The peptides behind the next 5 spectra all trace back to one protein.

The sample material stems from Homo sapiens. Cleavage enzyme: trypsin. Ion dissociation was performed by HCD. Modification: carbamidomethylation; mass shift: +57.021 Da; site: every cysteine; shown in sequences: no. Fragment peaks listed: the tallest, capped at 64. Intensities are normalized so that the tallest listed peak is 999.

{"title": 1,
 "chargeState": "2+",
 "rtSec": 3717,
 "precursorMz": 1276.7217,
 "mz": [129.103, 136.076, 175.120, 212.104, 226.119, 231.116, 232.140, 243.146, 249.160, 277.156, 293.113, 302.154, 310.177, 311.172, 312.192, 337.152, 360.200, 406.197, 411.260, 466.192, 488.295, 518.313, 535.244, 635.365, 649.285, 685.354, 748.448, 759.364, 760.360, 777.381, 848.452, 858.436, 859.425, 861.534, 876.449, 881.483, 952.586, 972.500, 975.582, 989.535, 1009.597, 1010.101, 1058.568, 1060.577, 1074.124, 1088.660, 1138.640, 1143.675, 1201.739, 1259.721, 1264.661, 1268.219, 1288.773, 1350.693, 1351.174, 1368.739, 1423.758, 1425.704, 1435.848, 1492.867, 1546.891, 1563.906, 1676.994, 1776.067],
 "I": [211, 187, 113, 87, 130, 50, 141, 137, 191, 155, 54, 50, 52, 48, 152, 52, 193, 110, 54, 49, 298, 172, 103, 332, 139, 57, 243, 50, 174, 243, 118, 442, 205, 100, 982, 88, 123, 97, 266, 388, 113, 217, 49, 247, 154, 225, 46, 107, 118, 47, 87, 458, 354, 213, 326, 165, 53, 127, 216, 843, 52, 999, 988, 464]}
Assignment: LYEENKVIAGFSLLNLLFKQGR - firm, 99%
Interpreted peaks:
  136.08 imm Y
  175.12 y1
  232.14 y2
  243.15 int. NK
  249.16 a2
  277.16 b2
  293.11 int. YE
  360.20 y3
  406.20 b3
  488.30 y4
  535.24 b4
  635.37 y5
  649.29 b5
  748.45 y6
  759.36 b6-H2O
  760.36 b6-NH3
  777.38 b6
  848.45 a7
  858.44 b7-H2O
  859.43 b7-NH3
  861.53 y7
  876.45 b7
  952.59 y17++
  972.50 b8-NH3
  975.58 y8
  989.54 b8
  1009.60 y18++
  1010.10 y18++ isotope
  1060.58 b9
  1074.12 y19++
  1088.66 y9
  1138.64 y20++
  1201.74 y10
  1264.66 b11
  1268.22 prec-NH3++
  1288.77 y11
  1435.85 y12
  1492.87 y13
  1546.89 y14-NH3
  1563.91 y14
  1676.99 y15
  1776.07 y16

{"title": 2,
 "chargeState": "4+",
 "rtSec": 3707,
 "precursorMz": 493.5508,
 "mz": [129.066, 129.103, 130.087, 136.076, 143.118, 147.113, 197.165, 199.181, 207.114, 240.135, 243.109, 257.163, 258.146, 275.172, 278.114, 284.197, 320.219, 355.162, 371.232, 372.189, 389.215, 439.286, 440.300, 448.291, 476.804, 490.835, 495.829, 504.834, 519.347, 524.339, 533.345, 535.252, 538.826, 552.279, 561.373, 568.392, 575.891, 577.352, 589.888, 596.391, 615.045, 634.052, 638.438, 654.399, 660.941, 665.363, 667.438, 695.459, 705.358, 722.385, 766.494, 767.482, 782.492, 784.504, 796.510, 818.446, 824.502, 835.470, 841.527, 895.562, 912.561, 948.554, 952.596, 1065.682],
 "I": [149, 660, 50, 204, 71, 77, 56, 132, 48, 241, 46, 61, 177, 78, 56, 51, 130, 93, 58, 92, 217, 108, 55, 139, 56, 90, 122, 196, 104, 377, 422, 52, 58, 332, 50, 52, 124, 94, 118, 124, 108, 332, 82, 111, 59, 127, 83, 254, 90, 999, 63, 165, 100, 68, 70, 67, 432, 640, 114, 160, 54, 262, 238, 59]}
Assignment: AGLIRGVVEKLIGLYNQK - firm, 99%
Interpreted peaks:
  129.07 b2
  129.10 y1-H2O
  130.09 y1-NH3
  136.08 imm Y
  147.11 y1
  243.11 int. NQ
  257.16 y2-H2O
  258.15 y2-NH3
  275.17 y2
  278.11 int. YN
  284.20 int. GLI
  371.23 int. EKL
  372.19 y3-NH3
  389.22 y3
  440.30 int. GLIR
  535.25 y4-NH3
  538.83 y9++
  552.28 y4
  577.35 y15+++
  615.05 y16+++
  634.05 y17+++
  665.36 y5
  705.36 y6-NH3
  722.39 y6
  766.49 b8
  818.45 y7-NH3
  835.47 y7
  948.55 y8

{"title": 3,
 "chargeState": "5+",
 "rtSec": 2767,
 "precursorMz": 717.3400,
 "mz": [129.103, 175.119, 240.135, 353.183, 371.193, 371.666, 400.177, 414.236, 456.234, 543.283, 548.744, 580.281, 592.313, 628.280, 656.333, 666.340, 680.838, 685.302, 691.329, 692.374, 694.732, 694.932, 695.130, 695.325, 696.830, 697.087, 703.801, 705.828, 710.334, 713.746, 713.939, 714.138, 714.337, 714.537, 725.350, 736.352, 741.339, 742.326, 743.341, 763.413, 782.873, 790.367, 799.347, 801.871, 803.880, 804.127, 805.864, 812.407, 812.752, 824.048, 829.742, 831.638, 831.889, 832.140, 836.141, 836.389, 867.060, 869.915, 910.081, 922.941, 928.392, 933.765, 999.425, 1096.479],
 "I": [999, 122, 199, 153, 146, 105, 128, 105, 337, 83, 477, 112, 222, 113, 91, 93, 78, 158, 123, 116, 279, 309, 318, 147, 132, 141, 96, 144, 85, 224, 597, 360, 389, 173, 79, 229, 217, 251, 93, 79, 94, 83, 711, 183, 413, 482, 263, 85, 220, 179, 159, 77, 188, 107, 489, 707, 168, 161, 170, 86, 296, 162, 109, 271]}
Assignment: [Acetyl]-AKEGVEKAEETEQMIEKEAGKEPAEGGGGDGSHR - firm, 99%
Interpreted peaks:
  175.12 y1
  353.18 b3-H2O
  371.19 b3
  371.67 y8++
  400.18 y9++
  414.24 int. KEGV
  456.23 y4
  548.74 y12++
  580.28 y18+++
  628.28 y6
  656.33 b6
  685.30 y7
  694.73 y33^5
  694.93 y33^5 isotope
  695.13 y33^5 2nd isotope
  695.33 y33^5 3rd isotope
  705.83 y15++
  713.75 prec-H2O^5
  713.94 prec-NH3^5
  714.14 prec-NH3^5 isotope
  714.34 prec-NH3^5 2nd isotope
  714.54 prec-NH3^5 3rd isotope
  736.35 b13++
  741.34 y16++
  742.33 y8
  790.37 y23+++
  799.35 y9
  801.87 b14++
  805.86 y17++
  824.05 y24+++
  829.74 b22+++
  867.06 y25+++
  869.92 y18++
  910.08 y26+++
  922.94 b16++
  928.39 y10
  933.77 y27+++
  999.43 y11
  1096.48 y12

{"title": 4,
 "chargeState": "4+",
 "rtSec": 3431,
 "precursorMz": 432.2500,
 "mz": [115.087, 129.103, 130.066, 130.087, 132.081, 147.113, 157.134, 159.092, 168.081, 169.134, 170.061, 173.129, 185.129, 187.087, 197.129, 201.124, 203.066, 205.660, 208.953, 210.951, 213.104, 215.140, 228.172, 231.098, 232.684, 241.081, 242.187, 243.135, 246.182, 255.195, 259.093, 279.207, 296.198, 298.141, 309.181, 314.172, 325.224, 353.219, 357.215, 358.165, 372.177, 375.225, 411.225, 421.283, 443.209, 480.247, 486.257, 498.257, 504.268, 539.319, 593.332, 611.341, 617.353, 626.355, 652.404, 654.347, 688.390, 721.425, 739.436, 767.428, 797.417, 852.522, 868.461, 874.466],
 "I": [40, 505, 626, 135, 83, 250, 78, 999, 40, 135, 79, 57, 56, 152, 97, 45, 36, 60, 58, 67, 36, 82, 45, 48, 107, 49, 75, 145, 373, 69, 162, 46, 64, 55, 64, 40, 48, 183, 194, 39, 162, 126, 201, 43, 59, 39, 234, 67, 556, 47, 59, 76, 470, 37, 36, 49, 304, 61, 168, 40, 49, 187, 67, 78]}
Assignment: IKPVVDSLWALEEVK - firm, 99%
Interpreted peaks:
  129.10 y1-H2O
  130.09 y1-NH3
  147.11 y1
  157.13 int. AL-CO
  159.09 imm W
  169.13 int. PV-CO
  173.13 int. SL-CO
  185.13 int. AL
  197.13 int. PV
  201.12 int. SL
  203.07 int. DS
  215.14 int. LE-CO
  228.17 y2-H2O
  231.10 int. EE-CO
  241.08 int. EE-H2O
  242.19 b2
  243.14 int. LE
  246.18 y2
  259.09 int. EE
  296.20 int. PVV
  309.18 y5++
  314.17 int. VVD
  325.22 int. KPV
  357.22 y3-H2O
  358.17 int. EEV
  372.18 int. LEE
  375.23 y3
  411.23 int. PVVD
  421.28 b4-NH3
  486.26 y4-H2O
  498.26 int. PVVDS
  504.27 y4
  611.34 int. PVVDSL
  617.35 y5
  652.40 b6
  688.39 y6
  721.43 b7-H2O
  739.44 b7
  852.52 b8
  874.47 y7

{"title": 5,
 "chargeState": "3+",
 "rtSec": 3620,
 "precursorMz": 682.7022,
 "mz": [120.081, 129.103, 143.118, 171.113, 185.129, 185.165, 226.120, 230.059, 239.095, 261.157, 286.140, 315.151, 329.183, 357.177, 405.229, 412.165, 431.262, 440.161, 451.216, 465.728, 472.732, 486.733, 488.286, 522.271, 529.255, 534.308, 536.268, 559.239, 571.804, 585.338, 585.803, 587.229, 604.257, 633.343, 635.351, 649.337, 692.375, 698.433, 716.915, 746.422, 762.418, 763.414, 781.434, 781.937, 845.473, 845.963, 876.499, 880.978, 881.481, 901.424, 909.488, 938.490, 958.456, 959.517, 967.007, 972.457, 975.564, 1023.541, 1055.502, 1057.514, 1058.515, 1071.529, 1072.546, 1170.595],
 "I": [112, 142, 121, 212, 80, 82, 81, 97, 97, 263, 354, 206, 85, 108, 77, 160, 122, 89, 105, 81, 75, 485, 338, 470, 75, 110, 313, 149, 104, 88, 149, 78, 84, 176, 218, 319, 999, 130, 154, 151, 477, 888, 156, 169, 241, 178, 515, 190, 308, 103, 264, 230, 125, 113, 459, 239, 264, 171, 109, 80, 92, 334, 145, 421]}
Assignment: LGDAQEMRAVVLAGFGGLNK - firm, 99%
Interpreted peaks:
  120.08 imm F
  129.10 y1-H2O
  143.12 a2
  171.11 b2
  185.13 int. LA
  261.16 y2
  286.14 b3
  329.18 a4
  357.18 b4
  431.26 y4
  451.22 b8++
  486.73 b9++
  488.29 y5
  536.27 b10++
  585.80 b11++
  633.34 b12-H2O++
  635.35 y6
  692.38 y7
  716.92 y14++
  763.41 y8
  781.43 y15++
  781.94 y15++ isotope
  845.47 y16++
  876.50 y9
  880.98 y17++
  881.48 y17++ isotope
  901.42 b8
  938.49 y18++
  967.01 y19++
  972.46 b9
  975.56 y10
  1023.54 prec++
  1071.53 b10
  1170.60 b11

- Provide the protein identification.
  Synaptic vesicle membrane protein VAT-1 homolog-like (VAT1L, Q9HCJ6).

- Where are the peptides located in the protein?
  AKEGVEKAEETEQMIEKEAGKEPAEGGGGDGSHR (2-35), LGDAQEMRAVVLAGFGGLNK (36-55), LYEENKVIAGFSLLNLLFKQGR (306-327), AGLIRGVVEKLIGLYNQK (328-345), IKPVVDSLWALEEVK (347-361).

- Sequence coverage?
  Sequence coverage is 26% (109 of 419 residues).